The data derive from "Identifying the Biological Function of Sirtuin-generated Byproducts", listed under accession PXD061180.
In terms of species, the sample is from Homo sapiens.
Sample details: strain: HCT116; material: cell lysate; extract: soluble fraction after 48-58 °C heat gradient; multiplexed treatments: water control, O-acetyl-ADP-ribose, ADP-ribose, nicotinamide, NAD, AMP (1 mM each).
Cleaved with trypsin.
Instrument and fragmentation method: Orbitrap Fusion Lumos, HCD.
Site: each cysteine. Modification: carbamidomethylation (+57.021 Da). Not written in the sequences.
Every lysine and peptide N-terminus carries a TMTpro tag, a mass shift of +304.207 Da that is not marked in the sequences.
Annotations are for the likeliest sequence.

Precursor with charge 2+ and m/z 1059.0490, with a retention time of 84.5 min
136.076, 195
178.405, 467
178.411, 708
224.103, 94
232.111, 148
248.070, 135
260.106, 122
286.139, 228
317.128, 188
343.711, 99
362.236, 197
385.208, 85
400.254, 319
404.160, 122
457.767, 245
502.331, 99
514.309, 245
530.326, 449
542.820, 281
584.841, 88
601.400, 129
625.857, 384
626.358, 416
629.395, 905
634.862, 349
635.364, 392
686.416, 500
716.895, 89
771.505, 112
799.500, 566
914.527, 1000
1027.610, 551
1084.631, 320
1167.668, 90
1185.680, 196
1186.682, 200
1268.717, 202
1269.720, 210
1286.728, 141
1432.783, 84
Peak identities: 362.236 is b1 +G; 530.326 is b3 +PA; 629.395 is b4 +V; 686.416 is b5 +G; 799.500 is b6 +I; 914.527 is b7 +D; 1027.610 is b8 +L; 1084.631 is b9 +G; 1185.680 is b10 +T; 1286.728 is b11 +T; 1167.668 is b10-H2O; 1268.717 is b11-H2O; 502.331 is a3; 601.400 is a4; 771.505 is a6; 232.111 is internal-CV-CO; 248.070 is internal-SC; 260.106 is internal-CV; 286.139 is internal-GID; 317.128 is internal-CVG; 385.208 is internal-VGID; 404.160 is internal-SCVG; 136.076 is imm. Y; 1186.682 is b10 isotope; 1269.720 is b11-H2O isotope
Suggested sequence: GPAVGIDLGTTYSCVGVF, 0.99
PTMs: only the fixed ones
Chemical formula: C89[13C]7H150N20[15N]2O29S
Theoretical neutral mass: 2116.0835 Da
Intensity explained: 62%
Bonds covered: 10 of 17
Protein: Heat shock cognate 71 kDa protein (HSPA8, P11142)
Measured neutral mass: 2116.083 Da
Stretches of unproven order: P2-A3, Y12-F18